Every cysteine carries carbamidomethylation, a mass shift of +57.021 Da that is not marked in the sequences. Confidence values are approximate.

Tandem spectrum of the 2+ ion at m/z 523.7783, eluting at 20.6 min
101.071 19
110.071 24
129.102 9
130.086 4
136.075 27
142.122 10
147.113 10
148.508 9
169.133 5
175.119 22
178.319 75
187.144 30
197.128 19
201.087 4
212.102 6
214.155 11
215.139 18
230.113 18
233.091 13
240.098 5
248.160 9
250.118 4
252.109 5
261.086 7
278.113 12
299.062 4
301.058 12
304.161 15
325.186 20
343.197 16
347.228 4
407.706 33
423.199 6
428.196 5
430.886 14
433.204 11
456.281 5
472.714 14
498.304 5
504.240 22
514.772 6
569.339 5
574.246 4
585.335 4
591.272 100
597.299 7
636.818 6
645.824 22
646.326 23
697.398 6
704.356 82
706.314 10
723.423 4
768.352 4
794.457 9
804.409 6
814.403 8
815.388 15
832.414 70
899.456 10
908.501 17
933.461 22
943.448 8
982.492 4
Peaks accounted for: y1 = 175.119 | y2 = 304.161 | y3 = 433.204 | y4 = 504.240 | y5 = 591.272 | y6 = 704.356 | y7 = 832.414 | y8 = 933.461 | b2 = 215.139 | b3 = 343.197 | b4 = 456.281 | y5-NH3 = 574.246 | y7-H2O = 814.403 | y7-NH3 = 815.388 | y7-H2O++ = 407.706 | b2-H2O = 197.128 | b3-H2O = 325.186 | a2 = 187.144 | parent-H2O++ = 514.772 | internal AE = 201.087 | internal TQ-H2O = 212.102 | internal TQ = 230.113 | imm. Q = 101.071
ID: LTQLSAEER
ID confidence: 99%
Runners-up: none in contention
Modifications: none
Molecular formula: C43H75N13O17
Theoretical neutral mass: 1045.5404 Da
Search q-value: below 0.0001
Observed mass: 1045.542 Da
Stretches of unproven order: none

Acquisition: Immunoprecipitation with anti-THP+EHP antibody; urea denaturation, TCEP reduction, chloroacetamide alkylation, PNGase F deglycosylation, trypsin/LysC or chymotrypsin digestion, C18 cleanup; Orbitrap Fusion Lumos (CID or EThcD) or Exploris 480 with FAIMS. Experimental condition: organism: Homo sapiens; method: Orbitrap Fusion Lumos, trypsin digest, EThcD. The digestion used trypsin. The data were collected using HCD fragmentation.